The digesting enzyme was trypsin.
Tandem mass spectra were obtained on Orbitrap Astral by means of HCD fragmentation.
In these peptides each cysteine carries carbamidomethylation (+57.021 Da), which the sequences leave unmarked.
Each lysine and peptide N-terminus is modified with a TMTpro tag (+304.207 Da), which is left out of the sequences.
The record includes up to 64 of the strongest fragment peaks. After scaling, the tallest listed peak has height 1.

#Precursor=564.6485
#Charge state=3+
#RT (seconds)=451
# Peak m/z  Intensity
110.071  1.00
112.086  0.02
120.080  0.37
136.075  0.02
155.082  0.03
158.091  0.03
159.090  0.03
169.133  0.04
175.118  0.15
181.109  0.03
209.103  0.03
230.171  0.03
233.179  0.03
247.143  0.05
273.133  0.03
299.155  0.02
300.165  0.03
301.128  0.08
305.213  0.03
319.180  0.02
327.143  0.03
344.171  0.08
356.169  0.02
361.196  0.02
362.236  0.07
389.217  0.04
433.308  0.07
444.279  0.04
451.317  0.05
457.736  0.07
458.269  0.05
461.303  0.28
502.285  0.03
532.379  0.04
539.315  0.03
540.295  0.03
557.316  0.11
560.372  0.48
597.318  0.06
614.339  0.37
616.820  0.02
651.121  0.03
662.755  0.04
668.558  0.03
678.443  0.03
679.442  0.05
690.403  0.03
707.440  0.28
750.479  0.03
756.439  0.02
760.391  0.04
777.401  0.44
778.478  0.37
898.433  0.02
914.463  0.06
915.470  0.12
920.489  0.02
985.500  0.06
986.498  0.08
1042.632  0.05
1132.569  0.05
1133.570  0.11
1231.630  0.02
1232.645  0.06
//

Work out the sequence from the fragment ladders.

In neutral form, the 3+ precursor at m/z 564.6485 has a mass of 1690.924 Da.

Reading the y ions from the C-terminus, with water plus a proton (19.018) as the start:
y1 175.118: +156.100 = R
y2 361.196: +186.078 = W
y4 557.316: +196.120 = a gap, perhaps P + V
y5 614.339: +57.023 = G
y6 777.401: +163.062 = Y
y7 914.463: +137.062 = H
y8 985.500: +71.037 = A
y9 1132.569: +147.069 = F
y10 1231.630: +99.061 = V
What remains between the final y ion and the whole peptide (MH+)? 460.30 = a gap, perhaps R, or G + V, after taking off the terminal +304.21

b series | from N-terminus | start H+ (1.007):
b1 362.236: +361.229 = G with the terminal +304.21
b2 461.303: +99.067 = V
b3 560.372: +99.069 = V
b4 707.440: +147.068 = F
b5 778.478: +71.038 = A

So far the sequence reads GVVFAHYG{196.120}WR, with masses in place of the unread parts.

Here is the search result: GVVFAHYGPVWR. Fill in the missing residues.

PV weighs 196.121, for the gap of 196.120.
The whole peptide comes to 1690.927 Da, against 1690.924 measured.

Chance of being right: 99%
Fragment assignments: 110.071 is Imm-H; 112.086 is Imm-R-NH3; 120.080 is Imm-F; 136.075 is Imm-Y; 155.082 is int. GP; 158.091 is y1-NH3; 159.090 is Imm-W; 175.118 is y1; 181.109 is int. AH-CO; 209.103 is int. AH; 247.143 is int. VF; 273.133 is int. HY-CO; 301.128 is int. HY; 305.213 is intact tag; 344.171 is y2-NH3; 356.169 is int. FAH; 361.196 is y2; 362.236 is b1; 433.308 is a2; 457.736 is y7++; 458.269 is b6++; 461.303 is b2; 532.379 is a3; 540.295 is y4-NH3; 557.316 is y4; 560.372 is b3; 597.318 is y5-NH3; 614.339 is y5; 679.442 is a4; 707.440 is b4; 750.479 is a5; 777.401 is y6; 778.478 is b5; 914.463 is y7; 985.500 is y8; 1132.569 is y9; 1231.630 is y10